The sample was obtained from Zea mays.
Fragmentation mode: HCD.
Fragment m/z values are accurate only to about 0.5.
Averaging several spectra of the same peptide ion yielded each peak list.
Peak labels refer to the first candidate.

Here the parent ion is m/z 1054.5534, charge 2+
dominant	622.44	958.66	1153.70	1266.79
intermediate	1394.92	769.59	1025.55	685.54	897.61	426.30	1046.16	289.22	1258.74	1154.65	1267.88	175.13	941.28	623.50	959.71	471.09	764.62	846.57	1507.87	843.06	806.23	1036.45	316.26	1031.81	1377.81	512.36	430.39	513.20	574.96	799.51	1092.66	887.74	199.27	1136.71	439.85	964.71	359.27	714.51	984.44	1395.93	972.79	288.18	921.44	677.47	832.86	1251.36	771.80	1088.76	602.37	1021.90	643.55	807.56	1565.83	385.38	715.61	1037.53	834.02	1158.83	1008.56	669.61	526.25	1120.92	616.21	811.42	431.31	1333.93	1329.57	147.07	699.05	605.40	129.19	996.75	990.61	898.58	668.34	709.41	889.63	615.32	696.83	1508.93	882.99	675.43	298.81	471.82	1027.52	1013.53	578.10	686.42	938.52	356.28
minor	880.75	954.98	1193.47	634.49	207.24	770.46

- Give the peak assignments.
  175.13: y(1) +R
289.22: y(2) +N
426.30: y(3) +H
622.44: y(5) +PV
769.59: y(6) +F
897.61: y(7) +Q
1025.55: y(8) +Q
1153.70: y(9) +Q
1266.79: y(10) +L
1394.92: y(11) +Q
1507.87: y(12) +L
199.27: b(2) +VV
714.51: b(7)
605.40: y(5)-NH3
1008.56: y(8)-NH3
1377.81: y(11)-NH3
1565.83: b(14)-H2O
623.50: y(5) M+1
770.46: y(6) M+1
1154.65: y(9) M+1
1267.88: y(10) M+1
1395.93: y(11) M+1
1508.93: y(12) M+1

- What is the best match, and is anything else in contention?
  VVNSSNLQLQQQFPVHNR
Confidence in the match: high
Other contenders: nothing close

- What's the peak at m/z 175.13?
  The m/z 175.13 peak is y(1), meaning the last residue (R), charge 1+.

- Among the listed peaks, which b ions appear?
  b2 and b7.

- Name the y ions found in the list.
  y1, y2, y3, y5, y6, y7, y8, y9, y10, y11 and y12.